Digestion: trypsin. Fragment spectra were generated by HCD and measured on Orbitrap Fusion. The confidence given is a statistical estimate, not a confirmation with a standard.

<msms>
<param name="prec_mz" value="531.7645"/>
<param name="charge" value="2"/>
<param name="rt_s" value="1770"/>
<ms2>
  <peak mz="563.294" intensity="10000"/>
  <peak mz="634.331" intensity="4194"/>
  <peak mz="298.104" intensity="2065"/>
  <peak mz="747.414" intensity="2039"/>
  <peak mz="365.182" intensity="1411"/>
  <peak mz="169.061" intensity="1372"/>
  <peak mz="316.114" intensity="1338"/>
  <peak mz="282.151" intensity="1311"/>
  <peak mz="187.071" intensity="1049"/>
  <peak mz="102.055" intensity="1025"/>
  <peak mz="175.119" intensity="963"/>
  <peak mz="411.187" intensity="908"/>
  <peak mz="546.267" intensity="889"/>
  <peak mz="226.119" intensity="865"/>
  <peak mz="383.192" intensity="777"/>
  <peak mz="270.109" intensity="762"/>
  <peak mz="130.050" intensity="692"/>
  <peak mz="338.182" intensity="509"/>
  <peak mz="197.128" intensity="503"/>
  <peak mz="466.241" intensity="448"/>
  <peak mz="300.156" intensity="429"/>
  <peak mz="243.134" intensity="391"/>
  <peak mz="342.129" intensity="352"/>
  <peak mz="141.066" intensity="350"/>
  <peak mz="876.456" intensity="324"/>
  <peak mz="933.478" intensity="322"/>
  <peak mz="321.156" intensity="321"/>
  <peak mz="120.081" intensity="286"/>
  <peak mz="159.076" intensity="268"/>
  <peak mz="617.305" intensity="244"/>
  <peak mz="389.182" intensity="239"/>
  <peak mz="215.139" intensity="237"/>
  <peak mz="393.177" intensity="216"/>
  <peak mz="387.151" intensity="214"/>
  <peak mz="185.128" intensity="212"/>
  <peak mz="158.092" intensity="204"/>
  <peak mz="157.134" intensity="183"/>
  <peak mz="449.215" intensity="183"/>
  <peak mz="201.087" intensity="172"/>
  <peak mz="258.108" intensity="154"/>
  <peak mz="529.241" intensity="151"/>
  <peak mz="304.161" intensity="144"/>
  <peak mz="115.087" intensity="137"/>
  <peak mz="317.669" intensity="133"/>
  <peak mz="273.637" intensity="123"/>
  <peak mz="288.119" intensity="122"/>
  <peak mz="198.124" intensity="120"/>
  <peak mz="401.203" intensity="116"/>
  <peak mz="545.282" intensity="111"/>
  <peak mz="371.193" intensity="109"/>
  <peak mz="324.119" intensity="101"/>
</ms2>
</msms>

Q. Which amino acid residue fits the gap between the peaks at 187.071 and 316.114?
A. The residue mass of glutamate (E) is 129.043, which matches the gap of 129.043.

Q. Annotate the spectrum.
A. 563.294 (y4); 634.331 (y5); 298.104 (b3-H2O); 747.414 (y6); 169.061 (b2-H2O); 316.114 (b3); 282.151 (y4++); 187.071 (b2); 102.055 (a1); 175.119 (y1); 411.187 (b4-H2O); 546.267 (y4-NH3); 226.119 (int PQ); 338.182 (y2); 466.241 (y3); 300.156 (int GEL); 243.134 (int EL); 876.456 (y7); 933.478 (y8); 321.156 (y2-NH3); 159.076 (a2); 617.305 (y5-NH3); 389.182 (int PQY); 215.139 (int EL-CO); 185.128 (int LA); 158.092 (y1-NH3); 157.134 (int LA-CO); 449.215 (y3-NH3); 317.669 (y5++); 273.637 (y4-NH3++); 288.119 (a3); 198.124 (int PQ-CO); 545.282 (y4-H2O); 371.193 (int GELA)

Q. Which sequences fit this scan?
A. EGELAPQYR
Confidence: 99%

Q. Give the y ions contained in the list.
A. y1, y2, y3, y4, y5, y6, y7 and y8.

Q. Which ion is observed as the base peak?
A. m/z 563.294 corresponds to y4, i.e. the last 4 residues (PQYR), charge 1+.